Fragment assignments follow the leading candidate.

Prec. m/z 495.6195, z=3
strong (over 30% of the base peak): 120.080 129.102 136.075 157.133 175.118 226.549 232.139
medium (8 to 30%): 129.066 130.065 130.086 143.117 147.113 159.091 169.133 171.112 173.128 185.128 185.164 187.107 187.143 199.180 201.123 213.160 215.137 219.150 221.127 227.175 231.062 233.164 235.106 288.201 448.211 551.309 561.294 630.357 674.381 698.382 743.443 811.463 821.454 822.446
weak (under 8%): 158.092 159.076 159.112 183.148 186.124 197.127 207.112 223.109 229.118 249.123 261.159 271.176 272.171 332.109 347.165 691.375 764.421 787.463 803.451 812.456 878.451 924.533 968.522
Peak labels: y1+ (175.12); y2+ (232.14); y5+ (561.29); y4+ (448.21); y6+ (674.38); b8+ (698.38); b9+ (811.46); b2+ (129.07); a3+ (158.09); b10+ (924.53); y7+ (787.46); y3+ (347.17)
Assignment: GAGLGKDVLLITDGR
Conf.: uncertain
Not ruled out: GAGLGKDVLLLTDGR, uncertain
Measured neutral mass: 1483.837 Da

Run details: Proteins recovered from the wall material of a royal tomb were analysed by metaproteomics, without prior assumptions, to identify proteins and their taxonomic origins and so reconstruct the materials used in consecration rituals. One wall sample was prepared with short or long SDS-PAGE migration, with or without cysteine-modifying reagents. Conditions of this sample: material: tomb wall material. The digesting enzyme was trypsin. What were the spectra measured on? Orbitrap Exploris 480.